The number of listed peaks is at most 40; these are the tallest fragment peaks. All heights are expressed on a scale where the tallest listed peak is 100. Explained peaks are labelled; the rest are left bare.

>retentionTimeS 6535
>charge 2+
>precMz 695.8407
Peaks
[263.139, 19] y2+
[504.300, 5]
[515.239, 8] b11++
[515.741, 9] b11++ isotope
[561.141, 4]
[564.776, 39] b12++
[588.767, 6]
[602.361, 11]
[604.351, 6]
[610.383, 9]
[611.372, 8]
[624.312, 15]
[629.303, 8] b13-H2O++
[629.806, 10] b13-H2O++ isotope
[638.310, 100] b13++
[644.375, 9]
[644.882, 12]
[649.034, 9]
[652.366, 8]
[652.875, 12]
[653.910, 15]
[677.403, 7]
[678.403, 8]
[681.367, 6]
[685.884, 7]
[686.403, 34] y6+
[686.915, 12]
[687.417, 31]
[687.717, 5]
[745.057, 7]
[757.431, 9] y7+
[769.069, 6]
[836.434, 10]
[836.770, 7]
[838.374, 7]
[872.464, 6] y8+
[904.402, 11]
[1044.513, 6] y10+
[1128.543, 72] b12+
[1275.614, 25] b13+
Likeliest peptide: AGFAGDDAPRAVFP
Confidence in the match: confident
Precursor mass error: -0.6 ppm
Bonds covered: 7 of 13
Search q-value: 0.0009
Order not fixed by the main ion series: A1-A4, G5-D6, P9-A11

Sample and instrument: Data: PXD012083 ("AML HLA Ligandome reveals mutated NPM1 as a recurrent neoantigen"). Sample species: Homo sapiens. Recorded for this sample: material: peripheral blood mononuclear cells; clinical group: acute myeloid leukemia; extract: HLA-bound peptides (immunoprecipitation). Note that the peptides were measured with no protease digestion. Precursors were fragmented using CID.